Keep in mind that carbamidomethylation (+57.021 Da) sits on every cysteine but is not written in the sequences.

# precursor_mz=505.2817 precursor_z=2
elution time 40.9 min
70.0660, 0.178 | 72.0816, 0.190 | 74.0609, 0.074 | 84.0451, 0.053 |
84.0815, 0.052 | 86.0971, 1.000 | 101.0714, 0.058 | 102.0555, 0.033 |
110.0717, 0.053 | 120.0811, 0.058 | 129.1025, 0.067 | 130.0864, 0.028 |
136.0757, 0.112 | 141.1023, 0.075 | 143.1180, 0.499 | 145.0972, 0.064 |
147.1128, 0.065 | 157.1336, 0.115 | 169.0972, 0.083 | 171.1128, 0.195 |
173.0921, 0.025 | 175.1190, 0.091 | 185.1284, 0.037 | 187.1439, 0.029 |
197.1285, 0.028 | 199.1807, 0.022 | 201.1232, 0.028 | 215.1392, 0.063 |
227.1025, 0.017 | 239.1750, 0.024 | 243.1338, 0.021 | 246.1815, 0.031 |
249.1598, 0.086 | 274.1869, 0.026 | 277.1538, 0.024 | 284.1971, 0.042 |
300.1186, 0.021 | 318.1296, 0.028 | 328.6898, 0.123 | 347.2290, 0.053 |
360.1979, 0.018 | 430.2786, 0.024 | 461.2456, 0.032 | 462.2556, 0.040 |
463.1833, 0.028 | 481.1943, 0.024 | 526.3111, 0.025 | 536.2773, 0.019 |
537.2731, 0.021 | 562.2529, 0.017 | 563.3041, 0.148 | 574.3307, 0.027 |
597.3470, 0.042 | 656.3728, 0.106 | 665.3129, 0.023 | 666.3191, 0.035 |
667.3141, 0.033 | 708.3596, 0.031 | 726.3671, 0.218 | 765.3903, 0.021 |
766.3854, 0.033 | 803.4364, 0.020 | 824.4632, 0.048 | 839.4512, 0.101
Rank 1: GLLYTDTVK
Probability correct: 0.99
Other contenders: none close
Molecular formula: C46H76N10O15; Theoretical neutral mass: 1008.5492 Da; Explained intensity: 63%; Cleavages seen: 7 of 8; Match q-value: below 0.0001; Neutral mass: 1008.549 Da; Stretches of unproven order: G1-L2
Annotation:
86.0971: Imm-L/I
143.1180: a2
726.3671: y6
171.1128: b2
72.0816: Imm-V
563.3041: y5
136.0757: Imm-Y
839.4512: y7
249.1598: internal LY-CO
74.0609: Imm-T
129.1025: y1-H2O
147.1128: y1
347.2290: y3
84.0815: Imm-K-NH3
284.1971: b3
462.2556: y4
708.3596: y6-H2O
246.1815: y2
201.1232: internal TV
318.1296: internal TDT
130.0864: y1-NH3
481.1943: internal YTDT
277.1538: internal LY
300.1186: internal TDT-H2O

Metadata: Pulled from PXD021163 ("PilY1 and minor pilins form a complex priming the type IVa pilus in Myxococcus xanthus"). Sample species: Myxococcus xanthus DK 1622. Conditions of this sample: strain: DK1622 derivative. The digest was prepared with trypsin. Instrument of acquisition: Q Exactive.